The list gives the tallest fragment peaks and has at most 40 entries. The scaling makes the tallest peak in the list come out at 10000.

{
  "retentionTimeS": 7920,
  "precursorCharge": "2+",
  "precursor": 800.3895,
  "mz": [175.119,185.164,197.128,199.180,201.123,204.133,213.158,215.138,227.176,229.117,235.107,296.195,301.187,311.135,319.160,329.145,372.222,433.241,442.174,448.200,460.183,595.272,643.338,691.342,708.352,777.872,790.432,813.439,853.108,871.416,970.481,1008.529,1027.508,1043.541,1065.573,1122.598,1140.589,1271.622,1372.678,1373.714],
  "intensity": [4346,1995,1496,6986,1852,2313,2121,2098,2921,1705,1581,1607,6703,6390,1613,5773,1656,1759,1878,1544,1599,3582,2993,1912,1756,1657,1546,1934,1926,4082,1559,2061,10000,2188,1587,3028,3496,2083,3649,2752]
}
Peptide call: EAQMIGVYLFEDGK
How sure: very strong
Modifications: none
Molecular formula: C72H110N16O23S
Calculated mass: 1598.7650 Da
Intensity explained: 45%
Backbone bonds with an ion: 10 of 13
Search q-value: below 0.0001
Measured neutral mass: 1598.764 Da
Peak annotations:
| m/z | ion |
|---|---|
| 204.133 | y2 |
| 319.160 | y3 |
| 448.200 | y4 |
| 595.272 | y5 |
| 708.352 | y6 |
| 871.416 | y7 |
| 970.481 | y8 |
| 1027.508 | y9 |
| 1140.589 | y10 |
| 1271.622 | y11 |
| 329.145 | b3 |
| 460.183 | b4 |
| 691.342 | y12-H2O²⁺ |
| 311.135 | b3-H2O |
| 442.174 | b4-H2O |
| 433.241 | internal-IGVY |
Likely interfering peptide: IISYGFQASLFAPGK, 2+, precursor 799.93. Ions: b2 227.176, y3 301.187, y4 372.222, y10 1065.573, y13 1372.678

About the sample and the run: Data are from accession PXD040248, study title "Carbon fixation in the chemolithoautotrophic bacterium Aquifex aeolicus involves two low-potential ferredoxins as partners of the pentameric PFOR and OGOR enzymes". The biological material was derived from Aquifex aeolicus. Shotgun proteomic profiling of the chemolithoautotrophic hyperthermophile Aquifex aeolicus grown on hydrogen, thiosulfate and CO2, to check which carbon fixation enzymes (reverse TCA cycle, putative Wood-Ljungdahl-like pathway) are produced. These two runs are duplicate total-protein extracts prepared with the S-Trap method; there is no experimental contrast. Cells lysed, total soluble and membrane proteins solubilised in 5% SDS, trypsin digested on S-Trap micro columns; nano-LC C18 (EASY-spray) on Q Exactive Plus, top-10 data-dependent acquisition, Proteome Discoverer/Sequest search. Conditions of this sample: strain: VF5; material: cells; medium: SME mineral medium with thiosulfate under H2/CO2; time: late exponential phase; extract: total protein extract (5% SDS), S-Trap digestion. Digestion protease: trypsin. Acquired with HCD fragmentation.